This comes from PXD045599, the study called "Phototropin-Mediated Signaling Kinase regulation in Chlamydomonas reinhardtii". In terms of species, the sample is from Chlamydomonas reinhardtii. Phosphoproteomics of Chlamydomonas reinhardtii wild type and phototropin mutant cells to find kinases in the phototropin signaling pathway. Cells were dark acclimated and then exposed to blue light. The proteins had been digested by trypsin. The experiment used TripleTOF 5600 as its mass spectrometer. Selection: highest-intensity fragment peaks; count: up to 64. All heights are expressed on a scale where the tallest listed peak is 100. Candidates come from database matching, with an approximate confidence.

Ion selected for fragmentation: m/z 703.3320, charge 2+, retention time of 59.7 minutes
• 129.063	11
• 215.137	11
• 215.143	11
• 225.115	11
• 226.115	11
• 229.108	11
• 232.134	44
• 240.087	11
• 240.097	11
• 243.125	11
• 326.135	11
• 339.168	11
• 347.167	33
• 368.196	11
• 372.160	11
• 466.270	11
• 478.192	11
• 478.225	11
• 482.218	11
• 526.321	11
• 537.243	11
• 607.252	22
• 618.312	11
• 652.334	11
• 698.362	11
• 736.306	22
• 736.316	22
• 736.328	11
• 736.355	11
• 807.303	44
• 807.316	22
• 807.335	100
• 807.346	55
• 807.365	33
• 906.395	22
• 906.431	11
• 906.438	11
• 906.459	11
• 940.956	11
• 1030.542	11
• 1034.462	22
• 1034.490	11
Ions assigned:
347.17,y3
607.25,y5
736.31,y6
807.34,y7
906.40,y8
1034.46,y9
482.22,b4-H2O
652.33,b6-H2O
215.14,a2
Peptide matches:
* ELEQVAEEMDGR (99%)
Monoisotopic mass: 1404.6191 Da; Error: +21.6 ppm; Matched intensity: 33%; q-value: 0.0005; From protein: Uncharacterized protein (CHLRE_02g142800v5, A8J0Q8); Measured neutral mass: 1404.649 Da; Stretches of unproven order: E1-E3, E8-M9, D10-R12